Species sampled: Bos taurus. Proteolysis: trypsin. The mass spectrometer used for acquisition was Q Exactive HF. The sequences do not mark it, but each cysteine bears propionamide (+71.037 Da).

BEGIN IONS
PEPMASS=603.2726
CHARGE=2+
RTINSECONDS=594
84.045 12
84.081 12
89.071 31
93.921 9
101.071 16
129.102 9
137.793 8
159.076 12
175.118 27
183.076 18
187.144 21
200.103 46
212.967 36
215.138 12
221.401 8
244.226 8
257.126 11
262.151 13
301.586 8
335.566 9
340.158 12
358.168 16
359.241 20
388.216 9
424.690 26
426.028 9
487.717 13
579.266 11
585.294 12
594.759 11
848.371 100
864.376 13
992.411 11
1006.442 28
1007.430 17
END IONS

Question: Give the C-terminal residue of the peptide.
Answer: Residue: arginine (R).

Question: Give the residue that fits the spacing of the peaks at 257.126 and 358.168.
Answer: Between the peaks lies a gap of 101.042, matching threonine (T), for which the residue mass is 101.048.

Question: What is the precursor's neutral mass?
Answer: Take the m/z, subtract 1.00728, multiply what remains by 2, and you get 1204.531 Da.

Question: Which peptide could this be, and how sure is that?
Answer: AQGTPGDTSESR
Chance of being right: 0.99
Lower-ranked matches: none

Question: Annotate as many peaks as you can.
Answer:
- Imm-E-H2O, 84.045
- Imm-Q, 101.071
- int GT, 159.076
- y1, 175.118
- b2-NH3, 183.076
- b2, 200.103
- b3, 257.126
- y2, 262.151
- b4-H2O, 340.158
- b4, 358.168
- y8²⁺, 424.690
- y5, 579.266
- precursor-NH3²⁺, 594.759
- y8, 848.371
- y10, 1006.442